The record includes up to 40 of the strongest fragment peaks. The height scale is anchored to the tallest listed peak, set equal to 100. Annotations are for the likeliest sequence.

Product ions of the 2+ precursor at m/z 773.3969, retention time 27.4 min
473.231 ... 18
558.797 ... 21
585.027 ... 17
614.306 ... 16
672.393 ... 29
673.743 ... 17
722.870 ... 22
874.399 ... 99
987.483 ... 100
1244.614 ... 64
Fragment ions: 473.231: y3+, 874.399: y7+, 987.483: y8+, 1244.614: y10+, 722.870: y12++, 672.393: b6+, 614.306: y10-NH3++
Interpretation: TSIEKIGDQTYYK
Probability: 90%
Could also be: nothing close
Mods: none; Calculated monoisotopic mass: 1544.7722 Da; Precursor error: +4.5 ppm; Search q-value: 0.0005; Taxon: Arabidopsis thaliana; Neutral mass: 1544.779 Da; Stretches of unproven order: S2-I3, E4-K5, G7-T10, Y11-K13

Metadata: The material is from Arabidopsis thaliana. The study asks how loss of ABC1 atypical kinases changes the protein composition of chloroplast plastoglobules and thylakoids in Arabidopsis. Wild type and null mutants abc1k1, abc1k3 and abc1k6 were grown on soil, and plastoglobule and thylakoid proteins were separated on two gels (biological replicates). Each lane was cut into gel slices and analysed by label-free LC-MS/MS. Sample conditions: strain: Col-0; time: 2.5 weeks growth; medium: soil, 16 hour photoperiod. The digest was prepared with trypsin. Data acquired on Q Exactive.